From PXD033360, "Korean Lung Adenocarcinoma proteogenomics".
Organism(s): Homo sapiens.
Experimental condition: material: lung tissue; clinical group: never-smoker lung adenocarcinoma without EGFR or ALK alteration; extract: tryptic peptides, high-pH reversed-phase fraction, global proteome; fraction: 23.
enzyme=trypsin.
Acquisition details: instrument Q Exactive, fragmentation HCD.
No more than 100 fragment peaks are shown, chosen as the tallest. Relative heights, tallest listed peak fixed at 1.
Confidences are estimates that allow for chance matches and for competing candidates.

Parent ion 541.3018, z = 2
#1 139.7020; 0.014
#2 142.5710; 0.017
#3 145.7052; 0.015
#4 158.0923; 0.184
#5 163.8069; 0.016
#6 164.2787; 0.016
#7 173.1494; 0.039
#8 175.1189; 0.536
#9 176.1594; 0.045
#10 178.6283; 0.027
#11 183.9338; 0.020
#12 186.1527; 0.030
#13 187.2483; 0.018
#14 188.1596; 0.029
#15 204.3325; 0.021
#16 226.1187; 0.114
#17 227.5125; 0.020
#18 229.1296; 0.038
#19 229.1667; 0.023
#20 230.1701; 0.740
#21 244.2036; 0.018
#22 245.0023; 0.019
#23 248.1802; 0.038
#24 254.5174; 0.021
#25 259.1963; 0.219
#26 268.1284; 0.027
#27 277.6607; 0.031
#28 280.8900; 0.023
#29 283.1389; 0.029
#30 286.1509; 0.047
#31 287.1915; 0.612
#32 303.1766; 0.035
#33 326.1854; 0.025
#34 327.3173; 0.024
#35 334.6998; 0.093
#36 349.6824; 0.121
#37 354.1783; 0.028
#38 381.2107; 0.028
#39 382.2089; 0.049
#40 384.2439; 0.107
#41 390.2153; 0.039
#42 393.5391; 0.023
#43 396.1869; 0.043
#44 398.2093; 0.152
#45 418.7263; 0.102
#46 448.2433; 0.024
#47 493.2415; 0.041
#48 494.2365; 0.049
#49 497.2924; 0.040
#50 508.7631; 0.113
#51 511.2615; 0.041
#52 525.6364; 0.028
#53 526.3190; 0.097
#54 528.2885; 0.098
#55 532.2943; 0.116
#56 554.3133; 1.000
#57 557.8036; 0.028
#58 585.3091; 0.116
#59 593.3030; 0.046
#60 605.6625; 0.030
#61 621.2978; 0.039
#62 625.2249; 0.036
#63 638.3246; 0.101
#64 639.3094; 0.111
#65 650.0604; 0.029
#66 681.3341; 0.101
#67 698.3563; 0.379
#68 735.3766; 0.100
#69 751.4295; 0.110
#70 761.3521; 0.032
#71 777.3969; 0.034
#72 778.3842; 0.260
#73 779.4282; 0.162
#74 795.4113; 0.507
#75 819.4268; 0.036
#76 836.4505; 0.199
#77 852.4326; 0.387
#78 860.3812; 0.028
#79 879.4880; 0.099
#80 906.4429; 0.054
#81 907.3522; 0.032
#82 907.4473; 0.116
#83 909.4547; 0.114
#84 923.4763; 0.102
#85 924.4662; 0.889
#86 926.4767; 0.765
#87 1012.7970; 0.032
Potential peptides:
1) (tmt)-GPP(ox)GPQGAR, 0.90
Monoisotopic mass: 1080.5879 Da
Mass error: +1.1 ppm
Matched intensity: 60%
Precursor neutral mass: 1080.589 Da
Residues whose order the peaks leave open: P5-Q6
Fragment ions: 158.0923 is y1-NH3, 175.1189 is y1, 226.1187 is int(PQ), 229.1296 is y2-NH3, 230.1701 is tag ion, 259.1963 is a1, 268.1284 is int(PP(ox)G), 283.1389 is int(GPQ), 286.1509 is y3-NH3, 287.1915 is b1, 303.1766 is y3, 349.6824 is y7^2, 354.1783 is int(PQGA), 384.2439 is b2, 396.1869 is int(P(ox)GPQ), 398.2093 is y8^2, 493.2415 is int(PP(ox)GPQ), 497.2924 is b3, 511.2615 is y5-NH3, 526.3190 is a4, 528.2885 is y5, 532.2943 is parent-H2O^2, 554.3133 is b4, 585.3091 is y6, 681.3341 is y7-NH3, 698.3563 is y7, 751.4295 is a6, 778.3842 is y8-NH3, 779.4282 is b6, 795.4113 is y8, 819.4268 is b7-NH3, 836.4505 is b7